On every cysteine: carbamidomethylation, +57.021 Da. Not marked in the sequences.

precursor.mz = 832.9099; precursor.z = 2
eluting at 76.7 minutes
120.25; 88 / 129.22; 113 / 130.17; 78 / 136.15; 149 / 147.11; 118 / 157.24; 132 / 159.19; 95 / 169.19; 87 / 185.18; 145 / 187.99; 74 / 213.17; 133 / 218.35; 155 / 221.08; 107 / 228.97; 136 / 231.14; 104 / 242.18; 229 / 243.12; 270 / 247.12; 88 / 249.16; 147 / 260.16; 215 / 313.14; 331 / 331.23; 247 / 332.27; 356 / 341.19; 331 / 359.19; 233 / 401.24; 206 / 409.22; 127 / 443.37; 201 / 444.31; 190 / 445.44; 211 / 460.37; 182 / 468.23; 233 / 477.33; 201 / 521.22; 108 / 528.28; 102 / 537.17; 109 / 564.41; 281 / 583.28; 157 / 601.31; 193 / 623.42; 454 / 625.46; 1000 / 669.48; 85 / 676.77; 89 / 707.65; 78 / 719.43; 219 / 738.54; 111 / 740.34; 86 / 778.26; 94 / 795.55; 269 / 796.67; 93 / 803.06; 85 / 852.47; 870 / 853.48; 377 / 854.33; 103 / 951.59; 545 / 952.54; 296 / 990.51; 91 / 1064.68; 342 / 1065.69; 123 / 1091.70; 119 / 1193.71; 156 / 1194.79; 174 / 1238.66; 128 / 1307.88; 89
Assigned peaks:
- y1-H2O, 129.22
- Imm-Y, 136.15
- y1, 147.11
- y2, 218.35
- b3-H2O, 242.18
- b3, 260.16
- a4, 331.23
- y3, 332.27
- b4-H2O, 341.19
- b4, 359.19
- y4-NH3, 443.37
- y4, 460.37
- b6-H2O, 583.28
- b6, 601.31
- y5, 623.42
- y6, 738.54
- y7 or b8-H2O, 795.55
- y8, 852.47
- y8 isotope, 853.48
- y9, 951.59
- y9 isotope, 952.54
- y10, 1064.68
- y10 isotope, 1065.69
- y11, 1193.71
Proposed peptides:
#1 GDSVLEIVGGDYQNAK (very high, 99%)
Modifications: none | Calculated monoisotopic mass: 1663.8053 Da | Matched intensity: 50% | Cleavages seen: 12 of 15 | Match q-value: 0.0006

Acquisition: The sample comes from Fusarium oxysporum f. sp. lycopersici 4287. Sample conditions: strain: 4287; extract: secreted proteins, 3 kDa cutoff concentrate, in-gel trypsin digest. Enzyme used for proteolysis: trypsin. Analysis was carried out on LTQ Orbitrap Elite. MS2 resolution: low (0.5 m/z tolerance).